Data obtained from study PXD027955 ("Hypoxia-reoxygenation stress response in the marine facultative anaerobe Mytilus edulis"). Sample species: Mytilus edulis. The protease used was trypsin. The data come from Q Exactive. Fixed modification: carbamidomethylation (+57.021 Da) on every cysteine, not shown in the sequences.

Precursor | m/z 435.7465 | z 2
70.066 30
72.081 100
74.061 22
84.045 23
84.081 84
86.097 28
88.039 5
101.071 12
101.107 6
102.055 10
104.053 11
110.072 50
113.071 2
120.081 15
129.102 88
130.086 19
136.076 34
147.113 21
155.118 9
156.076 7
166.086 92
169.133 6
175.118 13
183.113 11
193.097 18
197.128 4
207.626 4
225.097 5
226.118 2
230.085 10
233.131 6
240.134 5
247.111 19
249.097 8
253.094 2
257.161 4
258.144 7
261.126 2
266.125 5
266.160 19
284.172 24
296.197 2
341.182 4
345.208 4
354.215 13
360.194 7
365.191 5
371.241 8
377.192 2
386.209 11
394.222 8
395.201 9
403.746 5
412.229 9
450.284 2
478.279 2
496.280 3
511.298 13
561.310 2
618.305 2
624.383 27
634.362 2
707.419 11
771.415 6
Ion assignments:
147.113 → y1 +K
284.172 → y2 +H
412.229 → y3 +Q
511.298 → y4 +V
624.383 → y5 +L
771.415 → y6 +M[Oxidation]
386.209 → y6++
247.111 → b2 +VM[Oxidation]
360.194 → b3 +L
129.102 → y1-H2O
130.086 → y1-NH3
266.160 → y2-H2O
394.222 → y3-H2O
395.201 → y3-NH3
707.419 → y6-CH4SO
354.215 → y6-CH4SO++
183.113 → b2-CH4SO
296.197 → b3-CH4SO
403.746 → parent-CH4SO++
365.191 → internal-VQH
478.279 → internal-LVQH
72.081 → V immonium
84.045 → Q-NH3 immonium
84.081 → K-NH3 immonium
86.097 → L/I immonium
101.071 → Q immonium
101.107 → K immonium
104.053 → M immonium
110.072 → H immonium
Shortlist: {"VM[Oxidation]LVQHK": "99%"}
Elemental formula: C38H67N11O10S; Share of listed intensity explained: 64%; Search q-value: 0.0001; Measured neutral mass: 869.478 Da